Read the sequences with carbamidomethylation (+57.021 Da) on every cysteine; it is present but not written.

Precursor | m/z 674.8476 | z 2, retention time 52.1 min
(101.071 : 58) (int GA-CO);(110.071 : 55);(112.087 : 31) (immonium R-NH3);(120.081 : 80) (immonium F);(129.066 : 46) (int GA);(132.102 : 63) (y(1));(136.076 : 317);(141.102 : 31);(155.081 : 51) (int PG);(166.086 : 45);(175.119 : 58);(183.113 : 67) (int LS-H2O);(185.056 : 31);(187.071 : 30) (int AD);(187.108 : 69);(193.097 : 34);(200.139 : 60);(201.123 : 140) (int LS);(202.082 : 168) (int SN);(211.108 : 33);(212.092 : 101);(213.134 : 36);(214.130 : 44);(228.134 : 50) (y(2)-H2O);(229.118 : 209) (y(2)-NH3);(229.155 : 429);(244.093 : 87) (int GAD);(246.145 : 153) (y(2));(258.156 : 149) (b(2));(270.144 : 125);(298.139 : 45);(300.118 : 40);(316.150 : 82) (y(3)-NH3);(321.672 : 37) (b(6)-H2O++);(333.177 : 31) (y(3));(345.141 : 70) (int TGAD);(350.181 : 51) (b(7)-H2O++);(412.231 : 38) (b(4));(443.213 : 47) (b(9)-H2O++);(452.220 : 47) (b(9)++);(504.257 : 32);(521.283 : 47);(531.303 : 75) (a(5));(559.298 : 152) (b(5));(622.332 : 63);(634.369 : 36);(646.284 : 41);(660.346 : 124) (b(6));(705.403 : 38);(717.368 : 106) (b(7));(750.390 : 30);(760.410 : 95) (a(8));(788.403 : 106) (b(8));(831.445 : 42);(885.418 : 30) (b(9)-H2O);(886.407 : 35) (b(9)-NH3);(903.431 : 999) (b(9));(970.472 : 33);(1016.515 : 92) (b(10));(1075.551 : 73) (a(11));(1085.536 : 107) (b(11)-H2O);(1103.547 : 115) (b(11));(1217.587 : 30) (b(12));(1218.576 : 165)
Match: RTPGFTGADLSNL
How sure: very strong, 99%
Modified residues: none
Theoretical neutral mass: 1347.6783 Da
Error: +1.8 ppm
Matched intensity: 65%
Source protein: ATP-dependent zinc metalloprotease FtsH (ftsH, Q31RJ0)
Residues: 358-370
Precursor neutral mass: 1347.681 Da
Cleavage: one end was not made by the enzyme
Order taken from the database: R1-T2, P3-G4

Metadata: This sample is of Synechococcus elongatus PCC 7942 = FACHB-805 origin. Sample details: strain: PCC 7942; material: isolated thylakoid membranes; genotype: wild type; medium: BG11; treatment: growth light (40 µmol photons m-2 s-1); time: 14 days. Proteins were cut into peptides with trypsin. Acquisition was done on Q Exactive.